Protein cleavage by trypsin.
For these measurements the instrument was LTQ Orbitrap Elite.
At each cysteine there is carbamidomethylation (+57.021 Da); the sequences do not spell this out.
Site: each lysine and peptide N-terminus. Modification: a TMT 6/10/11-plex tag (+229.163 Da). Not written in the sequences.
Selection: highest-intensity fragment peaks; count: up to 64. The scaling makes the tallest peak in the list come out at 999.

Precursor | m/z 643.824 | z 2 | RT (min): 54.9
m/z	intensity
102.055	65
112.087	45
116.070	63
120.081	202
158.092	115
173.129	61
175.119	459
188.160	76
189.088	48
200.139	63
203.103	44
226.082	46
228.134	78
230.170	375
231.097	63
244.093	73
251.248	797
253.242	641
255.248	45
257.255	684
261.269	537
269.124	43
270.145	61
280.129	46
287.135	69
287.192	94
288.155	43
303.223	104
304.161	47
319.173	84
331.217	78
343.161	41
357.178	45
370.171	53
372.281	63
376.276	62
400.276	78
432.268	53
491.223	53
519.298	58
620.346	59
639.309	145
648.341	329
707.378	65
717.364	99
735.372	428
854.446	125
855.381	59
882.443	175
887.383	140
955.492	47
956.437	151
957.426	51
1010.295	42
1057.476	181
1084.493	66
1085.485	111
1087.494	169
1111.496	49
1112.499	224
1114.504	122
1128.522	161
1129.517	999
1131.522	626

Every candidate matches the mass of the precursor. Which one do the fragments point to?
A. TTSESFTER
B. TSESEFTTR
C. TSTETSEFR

A; TTSESFTER.

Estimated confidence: secure, 99%
Peak labels:
102.055	E immonium
112.087	R-NH3 immonium
120.081	F immonium
158.092	y1-NH3
175.119	y1
230.170	cleaved tag
287.135	y2-NH3
303.223	a1
304.161	y2
331.217	b1
432.268	b2
519.298	b3
620.346	a4
639.309	y5
648.341	b4
707.378	a5
717.364	b5-H2O
735.372	b5
854.446	a6
855.381	y7
882.443	b6
956.437	y8